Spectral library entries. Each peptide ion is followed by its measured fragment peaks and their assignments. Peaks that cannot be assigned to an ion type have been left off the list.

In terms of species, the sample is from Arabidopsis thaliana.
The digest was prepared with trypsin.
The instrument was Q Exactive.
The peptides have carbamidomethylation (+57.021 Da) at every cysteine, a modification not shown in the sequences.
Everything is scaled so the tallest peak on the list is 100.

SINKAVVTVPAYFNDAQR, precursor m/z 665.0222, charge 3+
141.102 25 PA-CO internal
169.098 34 PA internal
173.129 14 a2
175.120 9 y1
201.124 8 b2
243.145 3 NK internal
303.177 2 y2
315.167 2 b3
332.160 13 PAY internal
374.215 25 y3
398.239 7 b8-H2O^2
407.245 3 b8^2
443.263 6 b4
447.774 2 b9-H2O^2
448.275 3 b9-H2O^2 M+1
489.242 10 y4
496.288 7 b5-H2O
514.301 12 b5
541.258 38 y9^2
595.357 10 b6-H2O
596.347 3 b6-NH3
603.285 26 y5
613.367 30 b6
694.420 2 b7-H2O
712.437 22 b7
750.354 43 y6
785.490 2 a8
795.472 28 b8-H2O
813.485 20 b8
896.385 2 y7-NH3
912.557 17 b9
913.413 51 y7
984.454 37 y8
1080.641 2 b11
1081.507 100 y9
Estimated probability: 0.99